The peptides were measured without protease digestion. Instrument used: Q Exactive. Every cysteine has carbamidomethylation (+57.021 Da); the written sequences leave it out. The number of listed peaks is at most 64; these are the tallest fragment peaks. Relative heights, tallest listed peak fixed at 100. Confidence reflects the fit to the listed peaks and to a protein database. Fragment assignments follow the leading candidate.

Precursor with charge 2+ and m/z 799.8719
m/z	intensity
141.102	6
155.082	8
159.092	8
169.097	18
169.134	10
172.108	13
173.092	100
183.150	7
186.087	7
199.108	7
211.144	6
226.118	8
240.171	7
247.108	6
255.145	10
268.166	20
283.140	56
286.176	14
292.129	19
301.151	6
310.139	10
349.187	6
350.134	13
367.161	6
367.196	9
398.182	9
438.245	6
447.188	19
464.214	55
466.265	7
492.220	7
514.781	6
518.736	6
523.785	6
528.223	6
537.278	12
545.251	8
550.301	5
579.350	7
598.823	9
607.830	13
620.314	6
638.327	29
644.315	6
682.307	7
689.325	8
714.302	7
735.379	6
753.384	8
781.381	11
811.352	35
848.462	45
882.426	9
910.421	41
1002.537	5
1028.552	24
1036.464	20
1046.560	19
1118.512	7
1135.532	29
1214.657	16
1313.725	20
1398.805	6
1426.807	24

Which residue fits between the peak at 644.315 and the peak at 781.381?
A difference of 137.066 is observed; it matches histidine (H), residue mass 137.059.

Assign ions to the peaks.
y2 310.139, y3 367.161, y4 464.214, y6 689.325, b5 644.315, b6 781.381, b7 910.421, b9 1135.532, y2-H2O 292.129, y3-NH3 350.134, y4-NH3 447.188, b9-NH3 1118.512, a2 169.134, a6 753.384, a7 882.426, internal-QPG 283.140, internal-PWN 398.182, internal-HEPQ 492.220, internal-NFHE 528.223, internal-PWNF 545.251, internal-PWNFH 682.307, internal-PWNFHE 811.352, W immonium 159.092

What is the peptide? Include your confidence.
1) VPWNFHEPQPGQY - 99%

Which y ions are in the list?
y2, y3, y4 and y6.

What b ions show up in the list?
b5, b6, b7 and b9.

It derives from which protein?
Beta-galactosidase (Glb1, P23780, Mus musculus), residues 85 to 97 (other genes whose proteins hold it: 2).

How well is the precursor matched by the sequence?
The deviation from the calculated m/z of 799.8730 is -1.3 ppm.